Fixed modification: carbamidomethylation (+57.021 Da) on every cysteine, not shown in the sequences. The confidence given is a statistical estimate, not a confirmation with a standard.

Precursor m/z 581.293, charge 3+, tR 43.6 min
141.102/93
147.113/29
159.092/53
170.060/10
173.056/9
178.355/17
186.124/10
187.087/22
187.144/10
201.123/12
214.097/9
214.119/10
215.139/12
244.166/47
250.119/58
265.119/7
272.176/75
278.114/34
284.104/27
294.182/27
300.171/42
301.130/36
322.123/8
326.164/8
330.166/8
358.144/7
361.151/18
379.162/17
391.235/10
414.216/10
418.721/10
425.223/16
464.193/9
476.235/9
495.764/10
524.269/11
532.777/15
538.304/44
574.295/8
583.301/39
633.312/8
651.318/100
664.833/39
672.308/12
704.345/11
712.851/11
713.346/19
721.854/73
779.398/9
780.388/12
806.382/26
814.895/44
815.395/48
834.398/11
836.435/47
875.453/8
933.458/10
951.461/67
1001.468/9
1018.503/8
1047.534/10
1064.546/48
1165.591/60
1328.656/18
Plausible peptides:
#1 IWNYTLDGKPEMFK, probability 99%
Modifications: none; Elemental formula: C82H120N18O22S; Monoisotopic mass: 1740.8545 Da; Explained intensity: 75%
Assignments:
141.102/93 = n/a
147.113/29 = y1
159.092/53 = imm W
170.060/10 = n/a
173.056/9 = internal DG
178.355/17 = n/a
186.124/10 = internal GK
187.087/22 = n/a
187.144/10 = internal TL-CO
201.123/12 = n/a
214.097/9 = n/a
214.119/10 = n/a
215.139/12 = internal TL
244.166/47 = n/a
250.119/58 = internal NY-CO
265.119/7 = internal YT
272.176/75 = a2
278.114/34 = internal NY
284.104/27 = n/a
294.182/27 = y2
300.171/42 = b2
301.130/36 = internal WN
322.123/8 = n/a
326.164/8 = y5^2+
330.166/8 = internal TLD
358.144/7 = internal PEM
361.151/18 = internal NYT-H2O
379.162/17 = internal NYT
391.235/10 = n/a
414.216/10 = b3
418.721/10 = y7^2+
425.223/16 = y3
464.193/9 = internal WNY
476.235/9 = y8^2+
495.764/10 = n/a
524.269/11 = y9-NH3^2+
532.777/15 = y9^2+
538.304/44 = n/a
574.295/8 = y10-H2O^2+
583.301/39 = y10^2+
633.312/8 = y5-H2O
651.318/100 = y5
664.833/39 = y11^2+
672.308/12 = n/a
704.345/11 = n/a
712.851/11 = y12-H2O^2+
713.346/19 = y12-NH3^2+
721.854/73 = y12^2+
779.398/9 = n/a
780.388/12 = n/a
806.382/26 = y13-NH3^2+
814.895/44 = y13^2+
815.395/48 = y13^2+ iso1
834.398/11 = n/a
836.435/47 = y7
875.453/8 = n/a
933.458/10 = y8-H2O
951.461/67 = y8
1001.468/9 = n/a
1018.503/8 = n/a
1047.534/10 = n/a
1064.546/48 = y9
1165.591/60 = y10
1328.656/18 = y11

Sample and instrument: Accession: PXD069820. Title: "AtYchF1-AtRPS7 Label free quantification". Origin (species): Arabidopsis thaliana. Experimental condition: material: whole seedlings; time: 11 days old. Enzyme used for proteolysis: trypsin. Peptides were fragmented with HCD and the spectra were recorded on Orbitrap Fusion Lumos.